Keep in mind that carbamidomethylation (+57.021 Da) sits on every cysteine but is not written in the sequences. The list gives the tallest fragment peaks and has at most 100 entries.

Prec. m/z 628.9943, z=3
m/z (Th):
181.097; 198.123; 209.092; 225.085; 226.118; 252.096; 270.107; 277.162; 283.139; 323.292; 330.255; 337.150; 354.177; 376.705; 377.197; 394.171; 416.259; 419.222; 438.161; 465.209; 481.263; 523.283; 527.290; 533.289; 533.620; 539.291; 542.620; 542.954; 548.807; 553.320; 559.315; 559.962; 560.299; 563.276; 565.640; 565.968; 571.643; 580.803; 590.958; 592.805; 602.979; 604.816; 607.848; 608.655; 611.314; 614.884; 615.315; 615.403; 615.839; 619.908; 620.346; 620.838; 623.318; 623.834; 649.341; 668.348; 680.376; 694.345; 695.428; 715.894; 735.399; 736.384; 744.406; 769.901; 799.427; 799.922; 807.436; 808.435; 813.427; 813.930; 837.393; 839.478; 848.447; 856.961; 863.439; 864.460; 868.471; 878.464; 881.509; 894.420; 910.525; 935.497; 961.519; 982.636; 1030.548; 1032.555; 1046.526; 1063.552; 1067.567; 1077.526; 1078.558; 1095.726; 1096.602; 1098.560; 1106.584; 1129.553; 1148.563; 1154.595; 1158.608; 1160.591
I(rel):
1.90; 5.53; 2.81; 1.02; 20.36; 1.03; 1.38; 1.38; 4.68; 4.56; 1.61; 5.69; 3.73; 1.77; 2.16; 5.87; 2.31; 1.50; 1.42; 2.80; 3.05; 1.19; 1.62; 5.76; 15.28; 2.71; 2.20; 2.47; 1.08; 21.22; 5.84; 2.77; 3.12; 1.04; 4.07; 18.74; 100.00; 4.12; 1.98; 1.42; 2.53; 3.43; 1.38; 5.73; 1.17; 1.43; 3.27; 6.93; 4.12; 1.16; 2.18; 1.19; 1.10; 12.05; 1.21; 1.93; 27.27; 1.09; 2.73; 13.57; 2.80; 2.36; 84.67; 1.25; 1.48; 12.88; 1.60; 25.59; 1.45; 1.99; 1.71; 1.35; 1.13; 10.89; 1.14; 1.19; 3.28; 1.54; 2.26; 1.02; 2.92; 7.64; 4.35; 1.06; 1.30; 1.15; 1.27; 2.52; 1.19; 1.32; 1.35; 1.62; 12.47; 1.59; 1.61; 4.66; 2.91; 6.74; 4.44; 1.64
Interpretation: (carb)-EPQGALERPPVDHGLAR (confidence 99%)
Theoretical neutral mass: 1883.9602 Da; Mass error: +0.5 ppm; Source protein: 2-oxoadipate dehydrogenase complex component E1 (DHTKD1, Q96HY7); Organism: Homo sapiens; Neutral mass: 1883.961 Da; Order not fixed by the main ion series: P10-V11, G14-R17
Annotated peaks:
int. PQ-28: 198.123
int. PQ: 226.118
b2-18: 252.096
b2: 270.107
y5^2: 277.162
int. PQG: 283.139
int. PQGA: 354.177
y4: 416.259
b4-17: 438.161
y9^2: 481.263
y15^3: 539.291
y5: 553.320
y10^2: 559.315
y16^3: 571.643
y11-17^2: 615.315
precursor-17^3: 623.318
y11^2: 623.834
y6: 668.348
y12^2: 680.376
y13^2: 715.894
y14-18^2: 735.399
y14^2: 744.406
y15-18^2: 799.427
y15-17^2: 799.922
y15^2: 808.435
y16-17^2: 848.447
y16^2: 856.961
y8: 864.460
y9: 961.519

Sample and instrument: The material is from Homo sapiens. Sample conditions: strain: BT-474; material: cultured breast cancer cells; extract: full proteome, hydrophilic strong anion exchange fractionation; fraction: 7. Enzymatic digestion was performed using trypsin. Fragmented using HCD.